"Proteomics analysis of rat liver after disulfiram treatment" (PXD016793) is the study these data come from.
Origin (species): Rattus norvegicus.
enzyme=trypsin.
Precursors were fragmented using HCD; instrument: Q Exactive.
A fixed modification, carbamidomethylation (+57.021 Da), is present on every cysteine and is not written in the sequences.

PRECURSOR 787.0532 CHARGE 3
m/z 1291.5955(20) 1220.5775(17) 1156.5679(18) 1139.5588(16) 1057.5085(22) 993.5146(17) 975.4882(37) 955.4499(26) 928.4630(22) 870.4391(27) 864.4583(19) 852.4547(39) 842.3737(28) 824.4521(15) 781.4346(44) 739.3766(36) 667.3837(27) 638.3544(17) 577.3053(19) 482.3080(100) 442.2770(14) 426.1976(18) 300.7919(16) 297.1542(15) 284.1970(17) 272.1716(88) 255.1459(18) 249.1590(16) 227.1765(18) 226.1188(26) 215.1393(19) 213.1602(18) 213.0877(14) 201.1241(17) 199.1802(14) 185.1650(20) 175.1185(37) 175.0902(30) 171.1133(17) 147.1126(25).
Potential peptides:
- AMDPQAEVLLAYEM[Oxidation]NGQPLPR, 99%
Mods: oxidation on M14
Formula: C102H163N27O33S2
Precursor mass error: +1.3 ppm
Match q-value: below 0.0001
Protein match: Sulfite oxidase, mitochondrial (Suox, Q07116)
Taxon: Rattus norvegicus
Order taken from the database: A1-V8, G16-Q17, P18-L19
Fragment matches:
175.12	y1
272.17	y2
482.31	y4
667.38	y6
781.43	y7
928.46	y8
1057.51	y9
1220.58	y10
1291.60	y11
842.37	b8
955.45	b9
1139.56	b11
255.15	y2-NH3
993.51	y9-CH4SO
1156.57	y10-CH4SO
864.46	y15-H2O²⁺
175.09	a2
185.17	internal VL-CO
199.18	internal LL-CO
213.09	internal DP
213.16	internal VL
226.12	internal PQ
227.18	internal LL
297.15	internal PQA
426.20	internal PQAE